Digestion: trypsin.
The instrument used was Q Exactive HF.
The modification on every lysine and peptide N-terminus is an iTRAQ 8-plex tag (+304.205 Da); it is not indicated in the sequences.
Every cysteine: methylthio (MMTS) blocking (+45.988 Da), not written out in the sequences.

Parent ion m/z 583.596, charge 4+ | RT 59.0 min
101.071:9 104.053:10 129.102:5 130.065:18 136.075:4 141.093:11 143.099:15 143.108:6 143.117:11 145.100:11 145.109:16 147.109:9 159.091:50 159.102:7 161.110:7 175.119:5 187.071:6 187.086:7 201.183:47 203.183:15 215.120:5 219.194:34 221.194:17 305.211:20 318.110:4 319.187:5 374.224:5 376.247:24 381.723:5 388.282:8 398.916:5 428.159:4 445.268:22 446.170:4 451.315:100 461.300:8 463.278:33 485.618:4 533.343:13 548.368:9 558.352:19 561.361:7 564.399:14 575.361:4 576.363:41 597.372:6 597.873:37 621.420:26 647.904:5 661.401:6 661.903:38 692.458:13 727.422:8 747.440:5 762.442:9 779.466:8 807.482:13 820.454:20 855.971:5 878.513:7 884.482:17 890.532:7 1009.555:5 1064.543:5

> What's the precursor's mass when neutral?
Take the m/z, subtract 1.00728, multiply what remains by 4, and you get 2330.355 Da.

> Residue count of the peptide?
Residues: 13.

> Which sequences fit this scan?
ASIWKQMADAGIK, probability 99%

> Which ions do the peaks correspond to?
y1 451.32
y2 564.40
y3 621.42
y4 692.46
y5 807.48
y6 878.51
y7 1009.56
b1 376.25
b2 463.28
b3 576.36
b4 762.44
b5^2 597.87
b6^2 661.90
b7^2 727.42
b9^2 820.45
b10^2 855.97
b11^2 884.48
b2-18 445.27
b3-18 558.35
a3 548.37
internal AD 187.07
internal MAD 318.11
internal QMAD 446.17
internal KQ 561.36
internal WKQ 747.44
immonium Q 101.07
immonium M 104.05
immonium W 159.09
cleaved tag 305.21

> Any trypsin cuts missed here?
Yes: after K5 (1 in all).

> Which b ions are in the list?
b1, b2, b3, b4, b5, b6, b7, b9, b10 and b11.

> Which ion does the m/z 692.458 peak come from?
The ion y4 accounts for m/z 692.458: the last 4 residues (AGIK), charge 1+.

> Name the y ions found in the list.
y1, y2, y3, y4, y5, y6 and y7.